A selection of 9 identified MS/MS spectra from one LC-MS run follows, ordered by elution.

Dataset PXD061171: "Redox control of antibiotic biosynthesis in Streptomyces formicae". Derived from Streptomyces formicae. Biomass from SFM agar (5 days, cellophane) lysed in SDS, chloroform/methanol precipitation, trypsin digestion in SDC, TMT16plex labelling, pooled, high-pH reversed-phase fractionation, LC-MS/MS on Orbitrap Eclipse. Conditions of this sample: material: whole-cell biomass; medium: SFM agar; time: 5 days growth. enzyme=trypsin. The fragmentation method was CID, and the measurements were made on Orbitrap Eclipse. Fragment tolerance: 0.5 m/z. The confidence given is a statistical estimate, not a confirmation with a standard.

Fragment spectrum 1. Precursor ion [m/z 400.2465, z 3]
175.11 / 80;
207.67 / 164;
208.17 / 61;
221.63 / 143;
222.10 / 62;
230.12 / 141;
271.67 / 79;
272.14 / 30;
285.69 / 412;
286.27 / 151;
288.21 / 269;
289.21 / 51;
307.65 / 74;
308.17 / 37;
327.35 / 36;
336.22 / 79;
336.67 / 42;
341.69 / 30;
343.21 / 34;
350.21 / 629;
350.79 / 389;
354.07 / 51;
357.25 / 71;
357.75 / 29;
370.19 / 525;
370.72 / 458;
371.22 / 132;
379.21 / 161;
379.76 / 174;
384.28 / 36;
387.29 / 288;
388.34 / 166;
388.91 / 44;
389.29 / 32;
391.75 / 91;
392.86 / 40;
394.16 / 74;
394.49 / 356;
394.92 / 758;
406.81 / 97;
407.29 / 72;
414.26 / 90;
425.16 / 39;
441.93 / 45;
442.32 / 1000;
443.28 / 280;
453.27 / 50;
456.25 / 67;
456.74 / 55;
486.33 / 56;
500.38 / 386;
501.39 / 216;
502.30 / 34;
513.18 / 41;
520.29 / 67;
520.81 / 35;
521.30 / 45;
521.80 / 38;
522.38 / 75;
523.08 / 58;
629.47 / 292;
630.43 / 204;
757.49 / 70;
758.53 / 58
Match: [TMTpro]-HQELVLR
Probability correct: 95%
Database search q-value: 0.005 | Stretches of unproven order: none
Fragment matches: {"442.32": "b1", "350.21": "b3^2+", "285.69": "b2^2+", "500.38": "y4", "394.49": "p-H2O^3+", "629.47": "y5", "387.29": "y3", "443.28": "b1 iso1", "288.21": "y2", "379.21": "y6^2+", "221.63": "b1^2+", "406.81": "b4^2+", "414.26": "a1", "175.11": "y1", "757.49": "y6", "456.25": "b5^2+"}

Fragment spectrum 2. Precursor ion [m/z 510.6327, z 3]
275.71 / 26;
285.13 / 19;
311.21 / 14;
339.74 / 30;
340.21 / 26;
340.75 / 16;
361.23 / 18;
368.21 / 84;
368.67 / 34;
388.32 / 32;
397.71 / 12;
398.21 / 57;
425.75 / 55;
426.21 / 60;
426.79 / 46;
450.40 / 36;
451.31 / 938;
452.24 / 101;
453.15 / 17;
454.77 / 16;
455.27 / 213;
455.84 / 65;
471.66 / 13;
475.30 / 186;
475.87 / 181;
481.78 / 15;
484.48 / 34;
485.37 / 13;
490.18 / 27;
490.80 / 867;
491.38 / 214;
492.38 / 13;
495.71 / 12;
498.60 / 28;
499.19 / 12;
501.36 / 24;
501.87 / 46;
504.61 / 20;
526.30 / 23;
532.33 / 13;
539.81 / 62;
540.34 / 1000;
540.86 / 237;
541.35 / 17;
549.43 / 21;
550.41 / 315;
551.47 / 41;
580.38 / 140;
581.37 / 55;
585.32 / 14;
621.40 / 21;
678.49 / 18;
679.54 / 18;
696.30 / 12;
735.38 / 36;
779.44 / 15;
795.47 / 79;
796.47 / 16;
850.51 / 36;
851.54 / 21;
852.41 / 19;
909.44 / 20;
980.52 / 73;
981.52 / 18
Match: [TMTpro]-DEFVGGAVK[TMTpro]
Probability correct: 99%
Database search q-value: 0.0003 | Protein match: Putative calcium binding protein (KY5_3550c, A0A291QAI0) | Stretches of unproven order: D1-E2, F3-V4
Fragment matches: {"540.34": "b8^2+", "451.31": "y1", "490.80": "b7^2+", "550.41": "y2", "491.38": "y7^2+", "455.27": "b6^2+", "452.24": "y1 iso1", "368.21": "y5^2+", "795.47": "b4", "980.52": "b7", "398.21": "b4^2+", "551.47": "y2 iso1", "735.38": "y5", "339.74": "y4^2+", "621.40": "y3", "549.43": "b2", "796.47": "b4 iso1"}

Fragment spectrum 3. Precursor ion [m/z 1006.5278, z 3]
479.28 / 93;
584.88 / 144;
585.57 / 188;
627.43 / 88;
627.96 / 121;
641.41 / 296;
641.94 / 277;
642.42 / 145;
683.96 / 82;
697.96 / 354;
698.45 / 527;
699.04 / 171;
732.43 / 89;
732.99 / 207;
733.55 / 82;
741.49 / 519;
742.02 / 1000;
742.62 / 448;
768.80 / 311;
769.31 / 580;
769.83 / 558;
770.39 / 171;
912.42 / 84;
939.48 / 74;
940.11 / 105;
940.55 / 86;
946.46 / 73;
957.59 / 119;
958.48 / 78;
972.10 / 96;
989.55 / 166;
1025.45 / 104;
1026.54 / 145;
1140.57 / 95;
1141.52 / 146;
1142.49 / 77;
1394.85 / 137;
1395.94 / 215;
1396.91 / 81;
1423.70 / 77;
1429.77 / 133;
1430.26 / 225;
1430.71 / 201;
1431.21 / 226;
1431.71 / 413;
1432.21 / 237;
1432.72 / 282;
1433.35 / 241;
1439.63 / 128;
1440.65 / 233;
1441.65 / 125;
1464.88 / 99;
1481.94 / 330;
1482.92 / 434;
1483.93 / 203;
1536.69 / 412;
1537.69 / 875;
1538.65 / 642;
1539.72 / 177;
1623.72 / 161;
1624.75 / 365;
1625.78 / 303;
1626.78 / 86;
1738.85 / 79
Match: [TMTpro]-GK[TMTpro]YPNLLSPPSDDIC[Carbamidomethyl]YATQNR
Probability correct: 99%
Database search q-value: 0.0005 | Protein match: 4-hydroxy-3-methylbut-2-enyl diphosphate reductase (ispH, A0A291QFA2) | Stretches of unproven order: G1-Y3, P4-N5, P10-D12, C15-R21
Fragment matches: {"769.31": "y13^2+", "741.49": "b8^2+", "1536.69": "y13", "697.96": "b7^2+", "1481.94": "b8", "641.41": "b6^2+", "1623.72": "y14", "584.88": "b5^2+", "1394.85": "b7", "1439.63": "y12", "957.59": "b3", "1025.45": "y8", "1464.88": "b8-NH3", "1140.57": "y9", "479.28": "b3^2+", "940.55": "b3-NH3", "912.42": "y7", "958.48": "b3 iso1"}

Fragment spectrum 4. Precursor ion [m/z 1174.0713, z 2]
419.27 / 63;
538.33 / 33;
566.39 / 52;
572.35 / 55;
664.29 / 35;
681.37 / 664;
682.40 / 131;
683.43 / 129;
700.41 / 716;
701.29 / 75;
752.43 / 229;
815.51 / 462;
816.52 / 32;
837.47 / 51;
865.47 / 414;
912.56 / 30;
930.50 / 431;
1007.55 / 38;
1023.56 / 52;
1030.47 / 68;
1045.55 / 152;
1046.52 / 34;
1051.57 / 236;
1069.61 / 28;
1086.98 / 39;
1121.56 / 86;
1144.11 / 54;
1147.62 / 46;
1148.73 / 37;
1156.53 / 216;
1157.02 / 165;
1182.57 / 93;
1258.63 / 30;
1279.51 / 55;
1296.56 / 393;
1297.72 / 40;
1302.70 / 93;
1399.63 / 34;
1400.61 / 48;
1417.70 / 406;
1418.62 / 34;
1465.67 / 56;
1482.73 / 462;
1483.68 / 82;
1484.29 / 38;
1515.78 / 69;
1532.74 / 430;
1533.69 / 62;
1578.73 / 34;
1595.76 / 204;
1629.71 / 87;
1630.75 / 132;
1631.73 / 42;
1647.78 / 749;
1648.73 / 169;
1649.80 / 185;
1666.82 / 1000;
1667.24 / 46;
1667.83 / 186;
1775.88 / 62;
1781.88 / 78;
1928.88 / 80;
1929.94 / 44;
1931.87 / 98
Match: [TMTpro]-NFDALWNHDDDQGVGALR
Probability correct: 99%
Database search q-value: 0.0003 | Protein match: Ribose ABC transporter, periplasmic ribose-binding protein RbsB (KY5_6928, A0A291QKB2) | Stretches of unproven order: G13-V14, G15-A16, L17-R18
Fragment matches: {"1666.82": "y15", "1647.78": "b11", "700.41": "y7", "681.37": "b3", "1482.73": "y13", "815.51": "y8", "930.50": "y9", "1532.74": "b10", "865.47": "b5", "1417.70": "b9", "1296.56": "y12", "1051.57": "b6", "752.43": "b4", "1595.76": "y14", "1648.73": "b11 iso1", "1045.55": "y10", "1630.75": "b11-NH3", "1931.87": "b14", "1302.70": "b8", "1182.57": "y11", "1629.71": "b11-H2O", "1483.68": "y13 iso1", "1928.88": "y17", "1781.88": "y16", "701.29": "y7 iso1", "1515.78": "b10-NH3", "1030.47": "b16^2+", "419.27": "b1", "1533.69": "b10 iso1", "1775.88": "b12", "1465.67": "y13-NH3", "1279.51": "y12-NH3", "572.35": "y6", "566.39": "b2", "1023.56": "a6", "837.47": "a5", "1400.61": "b9-NH3", "1147.62": "b7-H2O", "1929.94": "y17 iso1", "1631.73": "b11-NH3 iso1", "1297.72": "y12 iso1", "664.29": "b3-NH3", "1399.63": "b9-H2O", "1046.52": "y10 iso1", "1578.73": "y14-NH3", "1418.62": "b9 iso1", "538.33": "a2", "816.52": "y8 iso1", "912.56": "y9-H2O"}

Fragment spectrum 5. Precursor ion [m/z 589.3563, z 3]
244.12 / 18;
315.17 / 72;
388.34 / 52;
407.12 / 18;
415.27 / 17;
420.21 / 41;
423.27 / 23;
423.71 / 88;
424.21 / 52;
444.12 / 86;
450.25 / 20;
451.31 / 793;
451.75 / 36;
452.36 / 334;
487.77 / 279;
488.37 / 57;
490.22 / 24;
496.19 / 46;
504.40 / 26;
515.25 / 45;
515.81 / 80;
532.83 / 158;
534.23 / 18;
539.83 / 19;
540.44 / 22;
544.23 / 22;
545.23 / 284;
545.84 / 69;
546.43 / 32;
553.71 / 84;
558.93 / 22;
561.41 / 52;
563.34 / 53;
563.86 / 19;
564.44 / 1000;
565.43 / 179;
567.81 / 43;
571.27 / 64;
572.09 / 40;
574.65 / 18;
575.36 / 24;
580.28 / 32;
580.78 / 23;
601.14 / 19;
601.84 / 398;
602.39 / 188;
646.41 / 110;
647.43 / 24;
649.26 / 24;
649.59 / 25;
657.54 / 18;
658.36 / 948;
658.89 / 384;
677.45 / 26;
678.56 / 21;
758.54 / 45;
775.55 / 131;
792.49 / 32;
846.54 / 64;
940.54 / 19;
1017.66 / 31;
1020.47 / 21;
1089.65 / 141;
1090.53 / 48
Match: [TMTpro]-DLIEAGADIIK[TMTpro]
Probability correct: 99%
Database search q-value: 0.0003 | Protein match: GMP reductase (guaB1, A0A291Q3B7) | Stretches of unproven order: E4-A5, G6-A7
Fragment matches: {"564.44": "y2", "658.36": "b10^2+", "451.31": "y1", "601.84": "b9^2+", "545.23": "b8^2+", "487.77": "b7^2+", "565.43": "y2 iso1", "1089.65": "b8", "775.55": "b4 or y4-NH3", "646.41": "b3", "846.54": "b5", "1090.53": "b8 iso1", "515.25": "b2-H2O", "420.21": "b1", "792.49": "y4", "677.45": "y3", "647.43": "b3 iso1"}

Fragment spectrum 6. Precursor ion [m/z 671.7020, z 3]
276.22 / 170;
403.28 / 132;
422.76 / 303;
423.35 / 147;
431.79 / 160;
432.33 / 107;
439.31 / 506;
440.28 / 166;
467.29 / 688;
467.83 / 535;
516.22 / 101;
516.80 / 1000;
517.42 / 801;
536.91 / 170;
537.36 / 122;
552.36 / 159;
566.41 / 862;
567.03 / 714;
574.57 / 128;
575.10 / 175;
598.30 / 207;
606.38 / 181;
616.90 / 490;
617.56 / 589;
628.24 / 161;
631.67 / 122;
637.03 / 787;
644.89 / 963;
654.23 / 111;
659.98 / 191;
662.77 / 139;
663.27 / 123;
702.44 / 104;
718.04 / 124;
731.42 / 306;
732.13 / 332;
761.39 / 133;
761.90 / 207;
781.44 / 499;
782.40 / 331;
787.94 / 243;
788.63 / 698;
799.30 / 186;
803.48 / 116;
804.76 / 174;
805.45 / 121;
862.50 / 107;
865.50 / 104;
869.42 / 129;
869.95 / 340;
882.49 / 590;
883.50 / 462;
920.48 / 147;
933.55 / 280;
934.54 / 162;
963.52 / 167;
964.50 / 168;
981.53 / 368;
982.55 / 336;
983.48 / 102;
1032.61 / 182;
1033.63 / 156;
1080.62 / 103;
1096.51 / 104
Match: [TMTpro]-DELSLAVVTNDIYTR
Probability correct: 99%
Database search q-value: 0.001 | Protein match: Urease accessory protein UreG (ureG, A0A291Q0X2) | Stretches of unproven order: D1-L5, N10-D11, T14-R15
Fragment matches: {"516.80": "b7^2+", "566.41": "b8^2+", "882.49": "y7", "439.31": "y3", "781.44": "y6", "616.90": "b9^2+", "981.53": "y8", "869.95": "b13^2+", "731.42": "b11^2+ or b4-H2O", "933.55": "b6", "787.94": "b12^2+", "1032.61": "b7", "276.22": "y2", "964.50": "y8-NH3", "963.52": "y8-H2O", "440.28": "y3 iso1", "934.54": "b6 iso1", "552.36": "y4", "862.50": "b5", "865.50": "y7-NH3", "1080.62": "y9"}

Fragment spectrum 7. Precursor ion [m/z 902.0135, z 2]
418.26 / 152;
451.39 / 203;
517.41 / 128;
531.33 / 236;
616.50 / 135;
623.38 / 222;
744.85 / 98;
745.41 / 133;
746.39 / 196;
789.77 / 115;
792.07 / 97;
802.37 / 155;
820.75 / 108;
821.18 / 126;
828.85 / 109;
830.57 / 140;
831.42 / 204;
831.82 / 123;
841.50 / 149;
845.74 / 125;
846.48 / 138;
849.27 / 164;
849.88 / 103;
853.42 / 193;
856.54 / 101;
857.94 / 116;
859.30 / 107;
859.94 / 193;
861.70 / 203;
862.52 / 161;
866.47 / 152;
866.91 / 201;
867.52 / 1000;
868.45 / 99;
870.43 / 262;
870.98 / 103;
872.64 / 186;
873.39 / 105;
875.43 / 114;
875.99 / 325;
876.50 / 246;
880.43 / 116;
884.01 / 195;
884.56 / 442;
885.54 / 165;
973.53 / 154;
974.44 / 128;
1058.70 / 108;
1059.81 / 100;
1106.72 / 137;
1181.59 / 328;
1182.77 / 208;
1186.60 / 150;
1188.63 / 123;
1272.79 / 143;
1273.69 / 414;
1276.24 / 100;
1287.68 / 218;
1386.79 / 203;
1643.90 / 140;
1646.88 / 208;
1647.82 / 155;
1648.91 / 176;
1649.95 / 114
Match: [TMTpro]-LVVVDLDVDGGELR
Probability correct: 90%
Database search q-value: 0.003 | Protein match: Lipoate-protein ligase A (KY5_6762c, A0A291QJ03) | Stretches of unproven order: V4-D5, L6-D7, V8-D9, E12-R14
Fragment matches: {"531.33": "y5", "1386.79": "b11", "973.53": "y9", "418.26": "b1", "1272.79": "b9", "830.57": "b5", "616.50": "b3", "745.41": "y7", "517.41": "b2", "1058.70": "b7"}

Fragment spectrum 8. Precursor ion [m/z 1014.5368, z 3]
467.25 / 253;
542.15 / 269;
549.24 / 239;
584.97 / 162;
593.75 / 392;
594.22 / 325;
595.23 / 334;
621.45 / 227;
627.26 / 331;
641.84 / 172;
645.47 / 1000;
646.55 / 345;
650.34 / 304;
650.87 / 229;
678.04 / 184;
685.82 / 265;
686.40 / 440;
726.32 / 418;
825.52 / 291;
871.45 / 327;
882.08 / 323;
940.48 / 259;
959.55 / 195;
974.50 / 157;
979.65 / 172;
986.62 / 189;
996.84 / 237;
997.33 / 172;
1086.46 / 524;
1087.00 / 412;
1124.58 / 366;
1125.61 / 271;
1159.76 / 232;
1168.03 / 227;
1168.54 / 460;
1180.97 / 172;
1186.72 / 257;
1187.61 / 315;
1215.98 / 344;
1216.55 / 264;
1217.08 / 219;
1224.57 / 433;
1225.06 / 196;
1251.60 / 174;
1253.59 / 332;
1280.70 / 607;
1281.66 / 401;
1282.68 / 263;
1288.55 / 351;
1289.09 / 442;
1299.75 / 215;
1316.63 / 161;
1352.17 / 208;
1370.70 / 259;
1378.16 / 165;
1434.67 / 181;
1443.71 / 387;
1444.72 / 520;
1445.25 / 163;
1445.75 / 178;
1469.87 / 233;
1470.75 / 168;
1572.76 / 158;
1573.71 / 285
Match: [TMTpro]-GVLAPEDAELAVEYGVDALVVSNHGGR
Probability correct: 99%
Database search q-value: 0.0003 | Protein match: L-lactate dehydrogenase (KY5_6713, A0A291QJ43) | Stretches of unproven order: G1-A4, P5-E6, A8-E9, L10-A11, G15-V16, D17-L19, N23-G26
Fragment matches: {"645.47": "b4", "1280.70": "y13", "1086.46": "y21^2+", "726.32": "y7", "1281.66": "y13 iso1", "1443.71": "y14", "1124.58": "y11", "646.55": "b4 iso1", "627.26": "y6", "871.45": "b6", "825.52": "y8", "1125.61": "y11 iso1", "1370.70": "b11", "1186.72": "b9", "1469.87": "b12", "1299.75": "b10 or b23-H2O^2+", "959.55": "b16^2+", "986.62": "b7", "1434.67": "b26^2+", "1251.60": "b22^2+", "1470.75": "b12 iso1", "1572.76": "y15"}

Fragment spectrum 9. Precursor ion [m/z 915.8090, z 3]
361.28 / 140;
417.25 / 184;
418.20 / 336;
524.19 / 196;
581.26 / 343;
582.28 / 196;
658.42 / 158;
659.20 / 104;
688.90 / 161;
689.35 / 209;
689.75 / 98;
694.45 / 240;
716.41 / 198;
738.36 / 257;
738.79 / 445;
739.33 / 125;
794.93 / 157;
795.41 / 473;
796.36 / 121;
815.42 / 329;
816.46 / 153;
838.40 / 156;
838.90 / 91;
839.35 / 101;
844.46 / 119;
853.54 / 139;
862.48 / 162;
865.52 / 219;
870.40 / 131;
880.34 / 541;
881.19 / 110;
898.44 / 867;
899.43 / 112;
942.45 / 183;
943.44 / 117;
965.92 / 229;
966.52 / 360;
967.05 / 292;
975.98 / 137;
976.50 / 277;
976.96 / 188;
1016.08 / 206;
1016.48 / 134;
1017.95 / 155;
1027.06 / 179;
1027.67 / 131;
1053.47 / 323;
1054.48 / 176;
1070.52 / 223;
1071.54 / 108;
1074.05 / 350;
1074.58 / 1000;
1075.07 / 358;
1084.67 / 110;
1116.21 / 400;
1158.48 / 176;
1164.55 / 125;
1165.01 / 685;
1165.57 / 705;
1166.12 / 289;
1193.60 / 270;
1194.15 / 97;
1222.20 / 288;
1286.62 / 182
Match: [TMTpro]-SC[Carbamidomethyl]SDIDAPLLVISQFTLYGDAR
Probability correct: 90%
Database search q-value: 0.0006 | Protein match: D-aminoacyl-tRNA deacylase (dtd, A0A291QAH4) | Stretches of unproven order: S1-A7, P8-V11, D20-A21
Fragment matches: {"1165.01": "b18^2+", "795.41": "y7", "738.79": "b11^2+", "1074.05": "b17-H2O^2+", "581.26": "y5", "418.20": "y4", "1053.47": "b7", "967.05": "b15-H2O^2+", "976.50": "b15^2+", "1193.60": "b19^2+", "694.45": "y6", "1070.52": "y9", "524.19": "a2", "942.45": "y8", "1286.62": "b21^2+", "1054.48": "b7 iso1", "794.93": "b12^2+", "361.28": "y3", "796.36": "y7 iso1", "943.44": "y8 iso1", "1071.54": "y9 iso1"}